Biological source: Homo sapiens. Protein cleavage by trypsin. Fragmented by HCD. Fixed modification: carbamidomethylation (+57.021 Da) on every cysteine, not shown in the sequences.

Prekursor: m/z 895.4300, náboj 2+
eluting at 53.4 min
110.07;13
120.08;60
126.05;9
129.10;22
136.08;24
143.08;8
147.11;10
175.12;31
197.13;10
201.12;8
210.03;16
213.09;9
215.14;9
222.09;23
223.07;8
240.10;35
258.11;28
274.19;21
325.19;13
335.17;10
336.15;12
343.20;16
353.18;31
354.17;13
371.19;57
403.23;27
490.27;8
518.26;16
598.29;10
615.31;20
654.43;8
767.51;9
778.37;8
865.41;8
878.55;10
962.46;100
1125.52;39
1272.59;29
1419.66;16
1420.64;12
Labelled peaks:
120.08: imm F
136.08: imm Y
143.08: a1
175.12: y1
201.12: int SL
213.09: int PD
240.10: b2-18
258.11: b2
274.19: y2
343.20: a3
353.18: b3-18
354.17: b3-17
371.19: b3
403.23: y3
490.27: a4
518.26: b4
598.29: y5-17
615.31: y5
778.37: y6
865.41: y7
962.46: y8
1125.52: y9
1272.59: b10
1419.66: y11
Proposed peptide: (ac)-QSLFFYPSYPDEVR, probability 99%
Modifications: acetylation on the N-terminus; Precursor error: +5.3 ppm; Matched intensity: 76%; Bond coverage: 12 of 13; Taxon: Homo sapiens; Measured neutral mass: 1788.845 Da; Stretches of unproven order: Q1-S2